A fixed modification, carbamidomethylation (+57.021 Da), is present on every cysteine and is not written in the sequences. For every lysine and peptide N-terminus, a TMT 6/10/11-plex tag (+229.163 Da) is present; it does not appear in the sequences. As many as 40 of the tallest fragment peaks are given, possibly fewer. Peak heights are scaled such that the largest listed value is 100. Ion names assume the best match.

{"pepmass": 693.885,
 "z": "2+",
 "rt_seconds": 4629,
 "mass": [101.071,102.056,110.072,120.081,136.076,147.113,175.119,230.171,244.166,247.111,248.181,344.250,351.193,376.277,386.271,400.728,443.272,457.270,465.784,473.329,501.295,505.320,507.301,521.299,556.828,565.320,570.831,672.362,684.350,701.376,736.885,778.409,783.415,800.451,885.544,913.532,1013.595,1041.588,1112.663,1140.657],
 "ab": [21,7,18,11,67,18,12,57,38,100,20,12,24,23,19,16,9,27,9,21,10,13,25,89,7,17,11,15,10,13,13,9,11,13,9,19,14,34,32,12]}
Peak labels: [(247.111, "y2 +PM"), (386.271, "b1 +R"), (701.376, "b4 +GEE"), (800.451, "b5 +V"), (400.728, "b5^2+"), (913.532, "b6 +L"), (457.270, "b6^2+"), (1041.588, "b7 +Q"), (521.299, "b7^2+"), (1140.657, "b8 +V"), (570.831, "b8^2+"), (684.350, "b4-NH3"), (783.415, "b5-NH3"), (1013.595, "a7"), (1112.663, "a8"), (101.071, "immonium Q"), (102.056, "immonium E"), (230.171, "whole tag")]
Possible identities:
- RGEEVLQVPM	firm, 99%
Modified residues: only the fixed ones
Theoretical neutral mass: 1385.7540 Da
Protein: Ig-like domain-containing protein (A1BG, A0ABI8APP3)
Position in protein: 249-258
Species: Felis catus
Precursor neutral mass: 1385.755 Da

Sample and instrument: This one is from Felis catus. The sample: material: serum. For digestion, trypsin was used. Recorded on Q Exactive.